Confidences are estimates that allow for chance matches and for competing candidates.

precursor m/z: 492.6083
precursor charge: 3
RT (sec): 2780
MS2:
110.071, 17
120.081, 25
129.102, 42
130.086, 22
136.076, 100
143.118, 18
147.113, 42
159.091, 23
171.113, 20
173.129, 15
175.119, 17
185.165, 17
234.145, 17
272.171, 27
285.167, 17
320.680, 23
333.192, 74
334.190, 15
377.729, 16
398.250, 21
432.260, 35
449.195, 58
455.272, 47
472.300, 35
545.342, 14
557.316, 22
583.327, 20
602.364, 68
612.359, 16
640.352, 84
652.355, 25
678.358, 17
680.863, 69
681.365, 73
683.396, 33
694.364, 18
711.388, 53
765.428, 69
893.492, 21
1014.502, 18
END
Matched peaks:
147.113 y1 +K
333.192 y2 +W
432.260 y3 +V
545.342 y4 +I
602.364 y5 +G
765.428 y6 +Y
893.492 y8 +GA
285.167 b2 +RQ
398.250 b3 +L
455.272 b4 +G
583.327 b5 +Q
640.352 b6 +G
320.680 b6^2+
711.388 b7 +A
129.102 y1-H2O
130.086 y1-NH3
694.364 b7-NH3
612.359 a6
683.396 a7
143.118 internal-LG-CO
171.113 internal-LG
136.076 Imm-Y
159.091 Imm-W
Sequences that fit:
1. RQLGQGAYGIVWK (firm)
Chemical formula: C68H106N20O17 | Monoisotopic mass: 1474.8045 Da | Precursor error: -1.0 ppm | Bonds covered: 11 of 12 | From protein: Mitogen-activated protein kinase 15 (MAPK15, Q8TD08) | Location: 17-29 | Organism: Homo sapiens | Observed mass: 1474.803 Da | Order not shown by the fragments: R1-Q2

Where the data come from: Species sampled: Homo sapiens. Proteolysis was carried out with trypsin. Ions fragmented via HCD.